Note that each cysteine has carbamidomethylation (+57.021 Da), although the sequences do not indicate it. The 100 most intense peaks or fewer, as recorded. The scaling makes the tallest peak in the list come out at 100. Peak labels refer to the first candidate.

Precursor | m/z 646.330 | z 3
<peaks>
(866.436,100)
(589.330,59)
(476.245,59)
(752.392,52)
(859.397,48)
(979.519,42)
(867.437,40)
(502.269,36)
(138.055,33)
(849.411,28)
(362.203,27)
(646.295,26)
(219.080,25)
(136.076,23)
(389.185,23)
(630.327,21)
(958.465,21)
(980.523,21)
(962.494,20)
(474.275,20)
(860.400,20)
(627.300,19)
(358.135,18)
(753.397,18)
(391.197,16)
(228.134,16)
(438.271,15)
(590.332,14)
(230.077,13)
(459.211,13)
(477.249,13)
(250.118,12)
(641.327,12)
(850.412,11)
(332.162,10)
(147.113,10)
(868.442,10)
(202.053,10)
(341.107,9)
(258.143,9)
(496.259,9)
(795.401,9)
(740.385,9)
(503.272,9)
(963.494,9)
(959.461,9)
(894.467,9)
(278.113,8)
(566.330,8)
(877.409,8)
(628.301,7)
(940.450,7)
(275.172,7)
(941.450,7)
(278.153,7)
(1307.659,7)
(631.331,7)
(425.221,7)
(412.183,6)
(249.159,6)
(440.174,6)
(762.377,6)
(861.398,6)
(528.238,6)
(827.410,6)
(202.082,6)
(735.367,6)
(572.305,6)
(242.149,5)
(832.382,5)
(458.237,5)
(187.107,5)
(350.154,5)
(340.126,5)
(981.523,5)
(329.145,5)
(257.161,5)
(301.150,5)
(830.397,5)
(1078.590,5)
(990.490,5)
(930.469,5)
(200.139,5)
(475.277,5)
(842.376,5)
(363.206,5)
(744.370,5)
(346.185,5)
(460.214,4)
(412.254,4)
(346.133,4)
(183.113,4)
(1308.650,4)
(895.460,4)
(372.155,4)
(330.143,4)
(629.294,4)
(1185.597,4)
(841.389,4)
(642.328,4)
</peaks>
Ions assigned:
mz,ion
147.113,y_1
275.172,y_2
362.203,y_3
476.245,y_4
589.330,y_5
752.392,y_6
866.436,y_7
979.519,y_8
1078.590,y_9
1307.659,y_12
219.080,b_2
332.162,b_3
389.185,b_4
502.269,b_5
630.327,b_6
744.370,b_8
859.397,b_9
958.465,b_10
1185.597,b_12
257.161,y_2-18
258.143,y_2-17
458.237,y_4-18
572.305,y_5-17
735.367,y_6-17
849.411,y_7-17
962.494,y_8-17
438.271,b_5-64
566.330,b_6-64
795.401,b_9-64
841.389,b_9-18
842.376,b_9-17
894.467,b_10-64
940.450,b_10-18
474.275,a_5
930.469,a_10
200.139,LN-28 internal
202.082,NS internal
228.134,LN internal
230.077,GGD internal
242.149,IQ internal
250.118,NY-28 internal
278.113,NY internal
329.145,GGDV internal
330.143,NSQ internal
358.135,QGGD internal
391.197,LNY internal
412.254,LGIQ internal
136.076,imm(Y)
363.206,y_3 iso1
475.277,a_5 iso1
477.249,y_4 iso1
503.272,b_5 iso1
590.332,y_5 iso1
631.331,b_6 iso1
753.397,y_6 iso1
850.412,y_7-17 iso1
860.400,b_9 iso1
861.398,b_9 iso2
867.437,y_7 iso1
868.442,y_7 iso2
941.450,b_10-18 iso1
959.461,b_10 iso1
963.494,y_8-17 iso1
980.523,y_8 iso1
981.523,y_8 iso2
Sequence: AM(ox)LGIQGGDVLNYINSQK (prob. 99%)
Modifications: oxidation on M2
Molecular formula: C83H137N23O28S
Calculated monoisotopic mass: 1935.9724 Da
Intensity explained: 79%
Protein match: Probable periplasmic serine endoprotease DegP-like (htrA, D8DWJ3)
Position in protein: 285-302
Taxon: Segatella baroniae
Residues the ladder does not order: A1-M2

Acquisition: The sample was obtained from Segatella baroniae B14. Digestion enzyme: trypsin. Spectra from Q Exactive HF, fragmentation method HCD.